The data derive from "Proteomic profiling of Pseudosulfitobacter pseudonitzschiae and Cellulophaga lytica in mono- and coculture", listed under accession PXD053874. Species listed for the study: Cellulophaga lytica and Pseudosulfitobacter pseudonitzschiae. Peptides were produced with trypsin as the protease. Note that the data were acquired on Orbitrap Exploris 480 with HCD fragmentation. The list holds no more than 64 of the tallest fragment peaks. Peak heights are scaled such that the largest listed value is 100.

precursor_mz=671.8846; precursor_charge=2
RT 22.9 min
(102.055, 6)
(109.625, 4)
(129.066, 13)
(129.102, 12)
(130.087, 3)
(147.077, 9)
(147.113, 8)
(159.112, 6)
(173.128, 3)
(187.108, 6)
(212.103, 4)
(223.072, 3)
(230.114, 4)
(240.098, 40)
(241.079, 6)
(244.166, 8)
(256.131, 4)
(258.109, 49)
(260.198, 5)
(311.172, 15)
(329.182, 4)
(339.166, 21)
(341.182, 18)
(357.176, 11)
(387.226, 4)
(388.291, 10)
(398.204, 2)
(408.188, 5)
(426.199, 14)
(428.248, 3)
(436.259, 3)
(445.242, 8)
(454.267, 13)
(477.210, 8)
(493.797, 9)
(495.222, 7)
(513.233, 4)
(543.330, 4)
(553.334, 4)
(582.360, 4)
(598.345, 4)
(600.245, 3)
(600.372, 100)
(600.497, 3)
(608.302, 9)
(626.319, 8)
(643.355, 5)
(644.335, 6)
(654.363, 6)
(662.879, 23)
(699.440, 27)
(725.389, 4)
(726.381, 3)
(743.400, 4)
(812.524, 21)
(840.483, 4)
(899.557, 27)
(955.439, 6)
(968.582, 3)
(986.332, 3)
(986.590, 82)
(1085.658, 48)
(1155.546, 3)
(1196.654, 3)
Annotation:
147.113,y1 +K
260.198,y2 +I
388.291,y3 +K
600.372,y5 +PD
699.440,y6 +V
812.524,y7 +L
899.557,y8 +S
986.590,y9 +S
493.797,y9++
1085.658,y10 +V
543.330,y10++
258.109,b2 +EQ
357.176,b3 +V
743.400,b7
1196.654,b11
129.102,y1-H2O
130.087,y1-NH3
582.360,y5-H2O
968.582,y9-H2O
240.098,b2-H2O
241.079,b2-NH3
339.166,b3-H2O
426.199,b4-H2O
513.233,b5-H2O
626.319,b6-H2O
725.389,b7-H2O
102.055,a1
230.114,a2
329.182,a3
662.879,precursor-H2O++
159.112,int. VS-CO
187.108,int. VS
341.182,int. PDK
387.226,int. VSSL
454.267,int. PDKI
First choice: EQVSSLVPDKIK
Confidence in the match: secure
Modifications: none | Precursor mass error: +3.2 ppm | Intensity explained: 80% | Backbone bonds with an ion: 9 of 11 | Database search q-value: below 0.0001 | Protein: Gliding motility-associated protein GldM (Celly_0757, F0RCB2) | Residues whose order the peaks leave open: E1-Q2, P8-D9